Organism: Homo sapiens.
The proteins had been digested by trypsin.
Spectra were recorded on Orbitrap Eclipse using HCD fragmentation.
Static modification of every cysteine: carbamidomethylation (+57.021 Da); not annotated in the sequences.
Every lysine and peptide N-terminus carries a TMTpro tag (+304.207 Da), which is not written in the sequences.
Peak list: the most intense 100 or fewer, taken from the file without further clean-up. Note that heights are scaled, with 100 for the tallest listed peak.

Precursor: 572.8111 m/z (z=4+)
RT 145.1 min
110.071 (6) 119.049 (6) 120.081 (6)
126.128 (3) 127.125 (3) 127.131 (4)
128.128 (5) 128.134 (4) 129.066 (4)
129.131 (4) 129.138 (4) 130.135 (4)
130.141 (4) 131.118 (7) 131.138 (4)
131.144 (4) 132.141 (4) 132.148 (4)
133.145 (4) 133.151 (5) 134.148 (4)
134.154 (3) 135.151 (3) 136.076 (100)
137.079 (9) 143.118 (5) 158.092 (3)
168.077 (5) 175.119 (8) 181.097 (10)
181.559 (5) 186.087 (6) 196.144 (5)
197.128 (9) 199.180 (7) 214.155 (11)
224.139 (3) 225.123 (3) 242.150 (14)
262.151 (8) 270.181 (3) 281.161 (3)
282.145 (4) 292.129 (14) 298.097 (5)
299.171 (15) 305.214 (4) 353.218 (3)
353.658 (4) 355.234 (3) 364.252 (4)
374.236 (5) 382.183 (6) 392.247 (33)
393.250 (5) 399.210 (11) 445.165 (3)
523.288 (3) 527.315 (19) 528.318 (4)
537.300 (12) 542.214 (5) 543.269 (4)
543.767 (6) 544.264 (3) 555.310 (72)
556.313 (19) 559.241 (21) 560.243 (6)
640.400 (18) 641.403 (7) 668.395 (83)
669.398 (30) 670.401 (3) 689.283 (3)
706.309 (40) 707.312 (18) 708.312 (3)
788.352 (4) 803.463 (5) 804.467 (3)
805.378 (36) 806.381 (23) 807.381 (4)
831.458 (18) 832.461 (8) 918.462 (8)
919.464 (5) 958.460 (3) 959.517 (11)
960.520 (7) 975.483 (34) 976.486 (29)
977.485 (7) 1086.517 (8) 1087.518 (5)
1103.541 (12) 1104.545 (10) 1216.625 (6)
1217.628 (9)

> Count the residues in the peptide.
The peptide has 16 residues.

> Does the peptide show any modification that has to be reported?
No modification to report.

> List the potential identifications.
SYLYQILQGIVFCHSR
Estimated confidence: 99%
Close rivals: none in contention

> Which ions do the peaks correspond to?
mz,ion
110.071,H immonium
120.081,F immonium
126.128,reporter ion
127.125,reporter ion
127.131,reporter ion
128.128,reporter ion
128.134,reporter ion
129.131,reporter ion
129.138,reporter ion
130.135,reporter ion
130.141,reporter ion
131.138,reporter ion
131.144,reporter ion
132.141,reporter ion
132.148,reporter ion
133.145,reporter ion
133.151,reporter ion
134.148,reporter ion
134.154,reporter ion
135.151,reporter ion
136.076,Y immonium
137.079,Y immonium isotope
158.092,y1-NH3
175.119,y1
186.087,int QG
214.155,int QI-CO
242.150,int QI
262.151,y2
270.181,int GIV
292.129,int YQ
298.097,int CH
299.171,int LQG
305.214,cleaved tag
353.658,y5 2+
355.234,int QIL
364.252,a1
382.183,y3-NH3
392.247,b1
393.250,b1 isotope
399.210,y3
445.165,int FCH
527.315,a2
528.318,a2 isotope
537.300,b2-H2O
542.214,y4-NH3
543.269,y9-H2O 2+
543.767,y9-NH3 2+
544.264,y9-NH3 2+ isotope
555.310,b2
556.313,b2 isotope
559.241,y4
560.243,y4 isotope
640.400,a3
641.403,a3 isotope
668.395,b3
669.398,b3 isotope
670.401,b3 2nd isotope
689.283,y5-NH3
706.309,y5
707.312,y5 isotope
708.312,y5 2nd isotope
788.352,y6-NH3
803.463,a4
804.467,a4 isotope
805.378,y6
806.381,y6 isotope
807.381,y6 2nd isotope
831.458,b4
832.461,b4 isotope
918.462,y7
919.464,y7 isotope
958.460,y8-NH3
959.517,b5
960.520,b5 isotope
975.483,y8
976.486,y8 isotope
977.485,y8 2nd isotope
1086.517,y9-NH3
1087.518,y9-NH3 isotope
1103.541,y9
1104.545,y9 isotope
1216.625,y10
1217.628,y10 isotope